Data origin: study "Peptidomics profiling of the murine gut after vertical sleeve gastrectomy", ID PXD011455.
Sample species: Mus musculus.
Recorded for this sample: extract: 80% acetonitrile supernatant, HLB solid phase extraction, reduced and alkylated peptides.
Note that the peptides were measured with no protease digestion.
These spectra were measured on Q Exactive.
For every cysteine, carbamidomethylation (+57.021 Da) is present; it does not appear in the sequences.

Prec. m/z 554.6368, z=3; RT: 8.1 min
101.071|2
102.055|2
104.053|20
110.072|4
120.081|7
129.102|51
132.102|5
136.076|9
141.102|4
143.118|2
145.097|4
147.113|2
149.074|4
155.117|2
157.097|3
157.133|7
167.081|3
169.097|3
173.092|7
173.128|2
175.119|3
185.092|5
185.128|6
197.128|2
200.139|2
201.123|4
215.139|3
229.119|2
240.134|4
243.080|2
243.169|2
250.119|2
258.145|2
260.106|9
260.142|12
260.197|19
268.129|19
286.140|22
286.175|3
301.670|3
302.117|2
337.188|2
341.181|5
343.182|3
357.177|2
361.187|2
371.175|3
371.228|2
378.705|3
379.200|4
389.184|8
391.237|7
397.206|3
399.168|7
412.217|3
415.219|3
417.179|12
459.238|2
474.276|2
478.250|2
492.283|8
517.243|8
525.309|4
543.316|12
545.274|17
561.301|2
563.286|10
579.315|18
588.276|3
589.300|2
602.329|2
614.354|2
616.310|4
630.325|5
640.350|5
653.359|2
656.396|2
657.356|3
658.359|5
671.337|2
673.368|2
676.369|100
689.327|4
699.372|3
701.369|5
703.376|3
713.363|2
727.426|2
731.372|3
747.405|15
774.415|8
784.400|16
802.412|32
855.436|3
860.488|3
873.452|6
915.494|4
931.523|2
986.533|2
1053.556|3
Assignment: MQKEITALAPSTMKI
Conf.: very strong, 99%
Calculated monoisotopic mass: 1660.8892 Da
Precursor mass error: -0.4 ppm
Share of listed intensity explained: 68%
Backbone bonds with an ion: 12 of 14
Precursor neutral mass: 1660.889 Da
Interpreted peaks: 101.071 (immonium Q), 102.055 (immonium E), 104.053 (immonium M), 132.102 (y1), 141.102 (internal-AP-28), 145.097 (internal-TA-28), 157.097 (internal-PS-28), 157.133 (internal-AL-28), 167.081 (internal-PS-18), 169.097 (internal-AP), 173.092 (internal-TA), 185.092 (internal-PS), 185.128 (internal-AL), 197.128 (internal-IT-18), 215.139 (internal-IT), 240.134 (internal-KE-18), 243.080 (b2-17), 243.169 (y2-17), 250.119 (b4-18(2+)), 258.145 (internal-KE), 260.106 (b2), 260.142 (internal-MK), 260.197 (y2), 268.129 (internal-PST-18), 286.140 (internal-PST), 286.175 (internal-ITA), 357.177 (internal-APST), 361.187 (internal-TMK), 371.175 (b3-17), 371.228 (internal-KEI), 391.237 (y3), 415.219 (internal-EITA), 417.179 (internal-PSTM), 474.276 (y4-18), 492.283 (y4), 517.243 (b4), 545.274 (internal-PSTMK), 561.301 (y5-18), 579.315 (y5), 602.329 (a5), 630.325 (b5), 658.359 (y6-18), 676.369 (y6), 703.376 (a6), 713.363 (b6-18), 731.372 (b6), 747.405 (y7), 774.415 (a7), 784.400 (b7-18), 802.412 (b7), 860.488 (y8), 915.494 (b8), 931.523 (y9), 986.533 (b9)